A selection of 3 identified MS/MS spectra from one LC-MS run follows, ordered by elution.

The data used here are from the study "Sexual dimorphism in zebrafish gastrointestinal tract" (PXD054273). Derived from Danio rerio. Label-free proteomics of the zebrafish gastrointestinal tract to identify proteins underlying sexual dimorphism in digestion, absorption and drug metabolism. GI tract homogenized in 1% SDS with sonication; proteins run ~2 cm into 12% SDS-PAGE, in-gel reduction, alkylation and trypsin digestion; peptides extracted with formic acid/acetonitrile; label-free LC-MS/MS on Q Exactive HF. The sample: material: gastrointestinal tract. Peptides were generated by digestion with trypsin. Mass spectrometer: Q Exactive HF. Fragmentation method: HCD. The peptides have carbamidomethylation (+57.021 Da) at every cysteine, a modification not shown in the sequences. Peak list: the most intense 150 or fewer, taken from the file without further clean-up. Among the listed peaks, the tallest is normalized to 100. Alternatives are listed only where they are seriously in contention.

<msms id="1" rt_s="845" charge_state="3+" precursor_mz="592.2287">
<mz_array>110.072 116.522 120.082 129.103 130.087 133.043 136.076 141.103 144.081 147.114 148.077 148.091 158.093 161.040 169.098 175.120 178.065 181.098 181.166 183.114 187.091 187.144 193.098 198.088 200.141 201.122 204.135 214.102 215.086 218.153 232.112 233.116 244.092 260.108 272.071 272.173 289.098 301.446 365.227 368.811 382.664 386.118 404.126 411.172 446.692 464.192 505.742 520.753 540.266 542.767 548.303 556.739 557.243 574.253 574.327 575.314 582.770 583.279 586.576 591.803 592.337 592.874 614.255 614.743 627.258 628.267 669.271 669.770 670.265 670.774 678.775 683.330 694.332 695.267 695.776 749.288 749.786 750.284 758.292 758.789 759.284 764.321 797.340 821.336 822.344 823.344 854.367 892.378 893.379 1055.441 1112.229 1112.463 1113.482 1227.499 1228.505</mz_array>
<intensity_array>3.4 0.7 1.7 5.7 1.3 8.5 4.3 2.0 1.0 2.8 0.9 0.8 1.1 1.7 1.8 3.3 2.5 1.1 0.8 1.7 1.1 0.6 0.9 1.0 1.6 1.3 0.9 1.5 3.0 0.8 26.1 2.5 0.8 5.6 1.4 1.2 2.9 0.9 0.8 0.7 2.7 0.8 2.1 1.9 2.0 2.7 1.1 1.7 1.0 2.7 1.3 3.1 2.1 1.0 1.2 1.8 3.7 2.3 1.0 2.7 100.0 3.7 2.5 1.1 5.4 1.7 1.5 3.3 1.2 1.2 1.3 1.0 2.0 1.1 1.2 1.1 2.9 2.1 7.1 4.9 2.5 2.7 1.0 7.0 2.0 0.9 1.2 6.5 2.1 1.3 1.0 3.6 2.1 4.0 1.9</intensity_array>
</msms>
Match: CVCQDGYAGHYCER [0.99]
What each peak is: 175.120 is y1, 464.192 is y3, 627.258 is y4, 764.321 is y5, 382.664 is y5²⁺, 821.336 is y6, 411.172 is y6²⁺, 892.378 is y7, 446.692 is y7²⁺, 1055.441 is y8, 1112.463 is y9, 556.739 is y9²⁺, 1227.499 is y10, 614.255 is y10²⁺, 758.292 is y12²⁺, 260.108 is b2, 158.093 is y1-NH3, 669.271 is y11-H2O²⁺, 669.770 is y11-NH3²⁺, 749.288 is y12-H2O²⁺, 749.786 is y12-NH3²⁺, 133.043 is a1, 232.112 is a2, 244.092 is internal QD, 289.098 is internal CQ, 404.126 is internal CQD, 110.072 is imm. H, 136.076 is imm. Y, 233.116 is a2 M+1, 557.243 is y9²⁺ M+1, 670.265 is y11-NH3²⁺ M+1, 750.284 is y12-NH3²⁺ M+1, 758.789 is y12²⁺ M+1, 759.284 is y12²⁺ M+2, 822.344 is y6 M+1, 823.344 is y6 M+2, 893.379 is y7 M+1, 1228.505 is y10 M+1

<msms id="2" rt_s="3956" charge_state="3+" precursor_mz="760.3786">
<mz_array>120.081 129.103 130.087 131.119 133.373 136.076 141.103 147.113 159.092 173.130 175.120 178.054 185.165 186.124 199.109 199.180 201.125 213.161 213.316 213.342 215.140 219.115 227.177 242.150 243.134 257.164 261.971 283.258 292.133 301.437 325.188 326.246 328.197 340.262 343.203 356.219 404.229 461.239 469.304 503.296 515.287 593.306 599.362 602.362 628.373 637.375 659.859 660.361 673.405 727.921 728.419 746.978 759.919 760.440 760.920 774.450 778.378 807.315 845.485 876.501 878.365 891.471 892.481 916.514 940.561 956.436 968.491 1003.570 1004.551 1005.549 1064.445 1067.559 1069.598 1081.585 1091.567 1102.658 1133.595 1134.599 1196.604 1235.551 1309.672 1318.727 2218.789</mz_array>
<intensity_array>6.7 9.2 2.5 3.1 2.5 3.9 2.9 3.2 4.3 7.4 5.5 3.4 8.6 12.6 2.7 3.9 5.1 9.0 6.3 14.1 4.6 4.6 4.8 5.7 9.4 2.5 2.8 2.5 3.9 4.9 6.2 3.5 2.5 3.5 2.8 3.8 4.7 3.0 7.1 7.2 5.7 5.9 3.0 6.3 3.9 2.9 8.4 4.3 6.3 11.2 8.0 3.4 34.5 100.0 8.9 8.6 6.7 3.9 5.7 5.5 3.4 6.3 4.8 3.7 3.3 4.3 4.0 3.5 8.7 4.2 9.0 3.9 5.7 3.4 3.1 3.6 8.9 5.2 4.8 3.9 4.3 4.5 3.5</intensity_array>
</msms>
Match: AFLEVNEEGSEASAATAVVATGR [0.99]
What each peak is: 175.120 is y1, 404.229 is y4, 503.296 is y5, 602.362 is y6, 673.405 is y7, 774.450 is y8, 845.485 is y9, 916.514 is y10, 1003.570 is y11, 219.115 is b2, 461.239 is b4, 328.197 is y7-H2O²⁺, 593.306 is y13-H2O²⁺, 120.081 is imm. F

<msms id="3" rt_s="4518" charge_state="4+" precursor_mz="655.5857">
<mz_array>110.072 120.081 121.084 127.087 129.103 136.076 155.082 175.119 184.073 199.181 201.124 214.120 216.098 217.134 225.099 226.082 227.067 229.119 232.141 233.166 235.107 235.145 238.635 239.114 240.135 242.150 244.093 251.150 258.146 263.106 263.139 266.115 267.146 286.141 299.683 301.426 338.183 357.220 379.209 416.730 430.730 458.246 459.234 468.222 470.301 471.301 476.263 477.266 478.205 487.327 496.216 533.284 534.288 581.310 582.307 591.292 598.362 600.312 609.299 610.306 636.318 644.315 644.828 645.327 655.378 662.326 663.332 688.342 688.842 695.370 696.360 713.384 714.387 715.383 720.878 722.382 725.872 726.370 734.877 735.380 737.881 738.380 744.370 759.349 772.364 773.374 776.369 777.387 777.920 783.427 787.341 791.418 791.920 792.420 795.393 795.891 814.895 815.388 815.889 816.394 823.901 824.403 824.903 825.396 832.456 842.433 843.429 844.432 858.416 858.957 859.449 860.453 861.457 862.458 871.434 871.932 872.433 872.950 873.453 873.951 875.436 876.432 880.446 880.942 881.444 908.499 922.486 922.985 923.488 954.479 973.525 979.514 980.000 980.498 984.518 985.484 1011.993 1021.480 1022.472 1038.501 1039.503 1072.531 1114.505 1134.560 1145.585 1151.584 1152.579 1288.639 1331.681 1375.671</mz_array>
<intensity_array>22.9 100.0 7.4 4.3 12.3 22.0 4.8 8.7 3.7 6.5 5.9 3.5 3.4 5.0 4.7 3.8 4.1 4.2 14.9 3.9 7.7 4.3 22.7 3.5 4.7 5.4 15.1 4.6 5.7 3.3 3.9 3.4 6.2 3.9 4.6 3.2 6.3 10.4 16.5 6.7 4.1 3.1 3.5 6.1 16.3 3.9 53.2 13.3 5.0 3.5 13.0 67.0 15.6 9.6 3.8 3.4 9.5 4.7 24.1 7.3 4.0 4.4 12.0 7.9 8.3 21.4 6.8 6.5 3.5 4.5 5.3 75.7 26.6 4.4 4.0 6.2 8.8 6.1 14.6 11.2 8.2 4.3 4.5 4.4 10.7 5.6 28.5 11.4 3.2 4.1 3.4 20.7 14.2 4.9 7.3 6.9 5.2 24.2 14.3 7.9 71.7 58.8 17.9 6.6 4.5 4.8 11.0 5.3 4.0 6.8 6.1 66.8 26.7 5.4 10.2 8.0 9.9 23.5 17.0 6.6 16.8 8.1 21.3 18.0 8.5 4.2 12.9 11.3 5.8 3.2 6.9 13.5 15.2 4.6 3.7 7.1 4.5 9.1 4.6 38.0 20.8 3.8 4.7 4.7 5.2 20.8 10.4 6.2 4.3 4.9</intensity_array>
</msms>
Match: KEVLQDFIGDVSHLYVNEGPFGR [0.99]
What each peak is: 175.119 is y1, 232.141 is y2, 379.209 is y3, 476.263 is y4, 238.635 is y4²⁺, 533.284 is y5, 267.146 is y5²⁺, 662.326 is y6, 776.369 is y7, 875.436 is y8, 1038.501 is y9, 1151.584 is y10, 1288.639 is y11, 644.828 is y11²⁺, 1375.671 is y12, 688.342 is y12²⁺, 459.234 is y12³⁺, 737.881 is y13²⁺, 795.393 is y14²⁺, 823.901 is y15²⁺, 880.446 is y16²⁺, 636.318 is y17³⁺, 258.146 is b2, 357.220 is b3, 470.301 is b4, 598.362 is b5, 299.683 is b5²⁺, 713.384 is b6, 860.453 is b7, 430.730 is b7²⁺, 973.525 is b8, 1145.585 is b10, 1331.681 is b12, 734.877 is b13²⁺, 791.418 is b14²⁺, 872.950 is b15²⁺, 922.486 is b16²⁺, 979.514 is b17²⁺, 696.360 is b18³⁺, 1072.531 is b19²⁺, 644.315 is y6-H2O, 759.349 is y7-NH3, 858.416 is y8-NH3, 1021.480 is y9-NH3, 1134.560 is y10-NH3, 814.895 is y15-H2O²⁺, 815.388 is y15-NH3²⁺, 871.434 is y16-H2O²⁺, 240.135 is b2-H2O, 695.370 is b6-H2O, 842.433 is b7-H2O, 843.429 is b7-NH3, 725.872 is b13-H2O²⁺, 832.456 is a7, 127.087 is internal GP-CO, 155.082 is internal GP, 201.124 is internal EV-CO, 214.120 is internal VN, 216.098 is internal QD-CO, 225.099 is internal SH, 229.119 is internal EV, 235.107 is internal DF-CO, 235.145 is internal YV-CO, 242.150 is internal LQ, 244.093 is internal QD, 251.150 is internal HL, 263.106 is internal DF, 263.139 is internal YV, 286.141 is internal IGD, 338.183 is internal SHL, 110.072 is imm. H, 120.081 is imm. F, 136.076 is imm. Y, 121.084 is imm. F M+1, 471.301 is b4 M+1, 477.266 is y4 M+1, 534.288 is y5 M+1, 645.327 is y11²⁺ M+1, 663.332 is y6 M+1, 688.842 is y12²⁺ M+1, 714.387 is b6 M+1, 726.370 is b13-H2O²⁺ M+1, 735.380 is b13²⁺ M+1, 738.380 is y13²⁺ M+1, 791.920 is b14²⁺ M+1, 792.420 is b14²⁺ M+2, 795.891 is y14²⁺ M+1, 815.889 is y15-NH3²⁺ M+1, 816.394 is y15-NH3²⁺ M+2, 824.403 is y15²⁺ M+1, 824.903 is y15²⁺ M+2, 844.432 is b7-NH3 M+1, 861.457 is b7 M+1, 862.458 is b7 M+2, 871.932 is y16-H2O²⁺ M+1, 872.433 is y16-H2O²⁺ M+2, 873.453 is b15²⁺ M+1, 873.951 is b15²⁺ M+2, 876.432 is y8 M+1, 880.942 is y16²⁺ M+1, 881.444 is y16²⁺ M+2, 922.985 is b16²⁺ M+1, 923.488 is b16²⁺ M+2, 1039.503 is y9 M+1, 1152.579 is y10 M+1